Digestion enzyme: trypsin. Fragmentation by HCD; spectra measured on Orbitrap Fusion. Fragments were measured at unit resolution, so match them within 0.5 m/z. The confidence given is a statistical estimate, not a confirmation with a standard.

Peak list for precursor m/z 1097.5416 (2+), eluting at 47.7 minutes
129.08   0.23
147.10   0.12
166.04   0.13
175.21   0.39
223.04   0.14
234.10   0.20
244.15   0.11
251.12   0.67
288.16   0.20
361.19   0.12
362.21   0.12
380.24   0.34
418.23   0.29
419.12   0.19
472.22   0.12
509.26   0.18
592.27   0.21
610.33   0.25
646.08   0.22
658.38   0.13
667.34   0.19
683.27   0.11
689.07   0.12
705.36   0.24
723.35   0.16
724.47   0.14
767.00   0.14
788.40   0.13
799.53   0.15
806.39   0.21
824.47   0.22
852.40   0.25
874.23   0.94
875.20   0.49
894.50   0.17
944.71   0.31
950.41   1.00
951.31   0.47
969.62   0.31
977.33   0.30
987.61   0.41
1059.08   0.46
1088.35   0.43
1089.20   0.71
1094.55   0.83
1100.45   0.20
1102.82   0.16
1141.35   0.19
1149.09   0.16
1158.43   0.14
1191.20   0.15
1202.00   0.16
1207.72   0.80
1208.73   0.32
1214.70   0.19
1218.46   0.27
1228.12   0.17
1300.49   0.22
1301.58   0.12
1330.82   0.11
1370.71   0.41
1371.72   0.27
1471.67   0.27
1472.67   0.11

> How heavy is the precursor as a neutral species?
2193.069 Da. Working: subtract the proton mass 1.00728 from the m/z, then multiply by 2.

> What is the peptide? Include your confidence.
1. LHEETLTYLNQGQSYEIR | confident, 99%

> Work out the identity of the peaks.
y1 at 175.21, y2 at 288.16, y5 at 667.34, y7 at 852.40, y9 at 1094.55, y10 at 1207.72, y11 at 1370.71, y12 at 1471.67, b2 at 251.12, b3 at 380.24, b4 at 509.26, b5 at 610.33, b6 at 723.35, b7 at 824.47, b8 at 987.61, b9 at 1100.45, b10 at 1214.70, b5-18 at 592.27, b6-18 at 705.36, b7-18 at 806.39, b8-18 at 969.62, a2 at 223.04, precursor-18(2+) at 1088.35, y10 isotope at 1208.73, y11 isotope at 1371.72, y12 isotope at 1472.67